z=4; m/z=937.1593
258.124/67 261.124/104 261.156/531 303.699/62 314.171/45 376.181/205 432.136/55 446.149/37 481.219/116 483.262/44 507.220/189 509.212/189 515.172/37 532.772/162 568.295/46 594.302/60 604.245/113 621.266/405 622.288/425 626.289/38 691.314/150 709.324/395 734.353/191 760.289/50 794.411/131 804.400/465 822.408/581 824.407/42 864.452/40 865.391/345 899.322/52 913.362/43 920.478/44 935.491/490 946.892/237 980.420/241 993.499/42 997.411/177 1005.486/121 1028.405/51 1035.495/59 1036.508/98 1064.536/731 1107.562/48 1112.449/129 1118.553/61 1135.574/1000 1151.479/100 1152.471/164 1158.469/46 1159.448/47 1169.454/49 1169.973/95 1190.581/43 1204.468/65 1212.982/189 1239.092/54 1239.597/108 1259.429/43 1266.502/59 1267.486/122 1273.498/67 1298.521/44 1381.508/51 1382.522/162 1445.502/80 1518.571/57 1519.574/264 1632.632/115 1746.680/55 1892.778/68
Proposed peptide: AANDHLSILEAWSDNDTPYLHDDGDN[Deamidated]MINMDNK (99%)
Mods: deamidation on N26; Explained intensity: 82%; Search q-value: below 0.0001
Labelled peaks:
| m/z | ion |
|---|---|
| 258.124 | internal-AW |
| 261.124 | internal-PY |
| 261.156 | y2 |
| 314.171 | internal-LEA |
| 376.181 | y3 |
| 432.136 | internal-SDND |
| 446.149 | internal-DNDT |
| 481.219 | a5 |
| 507.220 | y4 |
| 509.212 | b5 |
| 532.772 | b10++ |
| 568.295 | b11++ |
| 594.302 | a6 |
| 604.245 | y5-NH3 |
| 621.266 | y5 |
| 622.288 | b6 |
| 626.289 | internal-PYLHD |
| 691.314 | b7-H2O |
| 709.324 | b7 |
| 734.353 | y6 |
| 760.289 | y13++ |
| 794.411 | a8 |
| 804.400 | b8-H2O |
| 822.408 | b8 |
| 865.391 | y7 |
| 935.491 | b9 |
| 946.892 | y16++ |
| 980.420 | y8 |
| 997.411 | y17++ |
| 1064.536 | b10 |
| 1118.553 | b11-NH3 |
| 1135.574 | b11 |
| 1152.471 | y10 |
| 1169.454 | y20++ |
| 1204.468 | y21-NH3++ |
| 1212.982 | y21++ |
| 1267.486 | y11 |
| 1382.522 | y12 |
| 1519.574 | y13 |
| 1892.778 | y16 |

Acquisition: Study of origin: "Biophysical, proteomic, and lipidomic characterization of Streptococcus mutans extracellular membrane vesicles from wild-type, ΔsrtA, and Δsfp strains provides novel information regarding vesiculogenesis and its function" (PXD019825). Organism: Streptococcus mutans serotype C. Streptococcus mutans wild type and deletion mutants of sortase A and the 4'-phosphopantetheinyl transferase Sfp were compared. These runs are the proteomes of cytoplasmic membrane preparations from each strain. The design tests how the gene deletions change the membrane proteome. Recorded for this sample: material: cytoplasmic membrane; medium: Terleckyj defined medium; genotype: srtA deletion. Protein cleavage by trypsin. Analysis was carried out on Q Exactive HF.